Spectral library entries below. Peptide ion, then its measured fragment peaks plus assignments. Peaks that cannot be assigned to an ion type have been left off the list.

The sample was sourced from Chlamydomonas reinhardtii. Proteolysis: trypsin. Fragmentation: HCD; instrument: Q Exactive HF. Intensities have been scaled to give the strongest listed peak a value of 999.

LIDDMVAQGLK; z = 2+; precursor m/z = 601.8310
104.053 : 107 imm. M
129.102 : 130 y1-H2O
130.086 : 91 y1-NH3
147.113 : 84 y1
199.181 : 999 a2
227.175 : 216 b2
257.125 : 91 internal-AQG
317.218 : 161 y3
362.101 : 103 internal-DDM
428.250 : 53 y4-NH3
445.274 : 69 y4
461.169 : 52 internal-DDMV
516.317 : 235 y5
615.380 : 120 y6
746.424 : 97 y7
861.446 : 105 y8
976.479 : 452 y9
Match confidence: 0.90

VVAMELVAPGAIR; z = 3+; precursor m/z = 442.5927
102.055 : 52 imm. E
171.149 : 286 a2
175.119 : 264 y1
199.143 : 154 b2
226.118 : 128 internal-APG
257.161 : 789 y5++
270.181 : 110 b3
288.204 : 36 y2
297.154 : 84 internal-APGA
332.128 : 155 internal-AME
339.200 : 49 internal-PGAI
359.239 : 54 y3
374.174 : 85 internal-MEL
399.233 : 49 y4-NH3
416.262 : 520 y4
431.195 : 98 internal-VAME
445.209 : 86 internal-AMEL
496.286 : 64 y5-NH3
513.314 : 999 y5
530.263 : 87 b5
584.352 : 334 y6
643.342 : 113 b6
683.418 : 129 y7
Match confidence: 0.99